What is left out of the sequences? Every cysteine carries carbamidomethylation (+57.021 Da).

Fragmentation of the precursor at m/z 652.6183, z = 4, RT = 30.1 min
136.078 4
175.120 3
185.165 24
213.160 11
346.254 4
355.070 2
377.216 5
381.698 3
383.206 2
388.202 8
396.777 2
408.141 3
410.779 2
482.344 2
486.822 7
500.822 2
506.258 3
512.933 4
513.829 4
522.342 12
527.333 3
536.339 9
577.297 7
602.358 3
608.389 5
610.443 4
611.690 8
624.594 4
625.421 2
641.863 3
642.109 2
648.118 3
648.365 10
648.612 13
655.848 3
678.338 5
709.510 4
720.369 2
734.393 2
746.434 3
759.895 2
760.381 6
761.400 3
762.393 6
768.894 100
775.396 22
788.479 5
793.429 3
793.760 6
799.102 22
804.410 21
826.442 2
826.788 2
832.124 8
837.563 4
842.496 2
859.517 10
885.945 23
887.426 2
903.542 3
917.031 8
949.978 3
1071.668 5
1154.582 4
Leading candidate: LVIRKVQYAPERPGPQPTAETTR
Estimated confidence: 0.99
Other possibilities: none in contention
Modifications: none; Chemical formula: C115H191N35O34; Monoisotopic mass: 2606.4293 Da; Precursor mass error: +5.7 ppm; Intensity explained: 79%; From protein: Beta-arrestin-1 (ARRB1, P49407); Location: 166-188; Species: Homo sapiens; Residues the ladder does not order: P13-Q16
Fragment annotation: 136.078 [imm Y]; 175.120 [y1]; 185.165 [a2]; 213.160 [b2]; 346.254 [b6-H2O^2]; 377.216 [y3]; 383.206 [int. PER]; 388.202 [y7^2]; 410.779 [b7-NH3^2]; 482.344 [b4]; 500.822 [b8^2]; 506.258 [y4]; 512.933 [y14^3]; 527.333 [b9-H2O^2]; 536.339 [b9^2]; 577.297 [y5]; 610.443 [b5]; 611.690 [b16^3]; 648.118 [precursor-H2O^4]; 648.365 [precursor-NH3^4]; 648.612 [precursor-NH3^4 iso1]; 655.848 [y12^2]; 678.338 [y6]; 709.510 [b6]; 720.369 [y13^2]; 759.895 [y14-H2O^2]; 760.381 [y14-NH3^2]; 761.400 [y20^3]; 768.894 [y14^2]; 775.396 [y7]; 799.102 [y21^3]; 804.410 [y15^2]; 832.124 [y22^3]; 837.563 [b7]; 885.945 [y16^2]; 917.031 [b16^2]; 949.978 [y17^2]; 1071.668 [b9]; 1154.582 [y11]

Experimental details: The sample under study is from Homo sapiens. Protease used: trypsin. Precursors were fragmented using HCD.